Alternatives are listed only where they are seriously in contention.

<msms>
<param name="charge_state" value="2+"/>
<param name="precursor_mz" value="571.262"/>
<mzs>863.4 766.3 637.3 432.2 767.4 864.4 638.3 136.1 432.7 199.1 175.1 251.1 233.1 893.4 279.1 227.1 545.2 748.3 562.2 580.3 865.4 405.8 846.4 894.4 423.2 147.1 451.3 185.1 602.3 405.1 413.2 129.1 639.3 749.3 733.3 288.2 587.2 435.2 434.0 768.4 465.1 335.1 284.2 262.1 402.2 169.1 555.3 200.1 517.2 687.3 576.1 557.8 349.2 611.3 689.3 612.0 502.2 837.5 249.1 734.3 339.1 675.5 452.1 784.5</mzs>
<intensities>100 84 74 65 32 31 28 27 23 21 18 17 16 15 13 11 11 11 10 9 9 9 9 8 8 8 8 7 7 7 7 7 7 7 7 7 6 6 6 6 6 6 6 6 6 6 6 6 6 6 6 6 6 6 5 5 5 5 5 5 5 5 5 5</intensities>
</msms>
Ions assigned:
  175.1 y1 +R
  288.2 y2 +I
  451.3 y3 +Y
  580.3 y4 +E
  637.3 y5 +G
  766.3 y6 +E
  863.4 y7 +P
  432.2 y7^2
  279.1 b2 +YD
  748.3 y6-H2O
  846.4 y7-NH3
  423.2 y7-H2O^2
  251.1 a2
  638.3 y5 isotope
  767.4 y6 isotope
  864.4 y7 isotope
Possible peptides:
  YDPEGEYIR	99%
Calculated mass: 1140.5088 Da
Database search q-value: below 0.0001
Taxon: Trichodesmium erythraeum
Precursor neutral mass: 1140.509 Da
Order not fixed by the main ion series: Y1-D2

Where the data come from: Sampled organism(s): Trichodesmium erythraeum IMS101. Conditions of this sample: strain: IMS101. Proteins were digested with trypsin. MS instrument: Orbitrap Fusion. The fragment scans are low resolution (about ±0.5 m/z).